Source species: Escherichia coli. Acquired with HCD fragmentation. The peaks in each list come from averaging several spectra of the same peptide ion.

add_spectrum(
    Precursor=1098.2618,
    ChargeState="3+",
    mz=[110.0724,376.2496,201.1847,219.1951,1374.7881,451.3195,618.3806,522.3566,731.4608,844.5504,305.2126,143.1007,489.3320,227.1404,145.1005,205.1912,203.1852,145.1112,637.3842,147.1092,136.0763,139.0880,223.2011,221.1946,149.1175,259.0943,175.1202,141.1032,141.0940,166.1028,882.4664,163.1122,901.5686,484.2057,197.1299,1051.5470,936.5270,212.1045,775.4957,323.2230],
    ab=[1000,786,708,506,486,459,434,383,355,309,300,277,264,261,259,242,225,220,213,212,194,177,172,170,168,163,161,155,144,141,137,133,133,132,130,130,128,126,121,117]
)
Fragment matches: 451.3195 = y1, 522.3566 = y2, 637.3842 = y3, 936.5270 = y6, 1051.5470 = y7, 1374.7881 = y10, 376.2496 = b1, 489.3320 = b2, 618.3806 = b3, 731.4608 = b4, 844.5504 = b5, 901.5686 = b6, 110.0724 = imm(H), 136.0763 = imm(Y), 305.2126 = whole tag
Proposed sequence: [+304.2054]-AIELLGTM[+15.9949]QGGYNIHPLIDALDDAK[+304.2054]
ID confidence: almost certain, 98%
Monoisotopic mass: 3291.7634 Da | Matched intensity: 51% | Source protein: Aconitate hydratase B (acnB, P36683) | Taxon: Escherichia coli | Residues the ladder does not order: T7-H15, P16-I18, A20-D22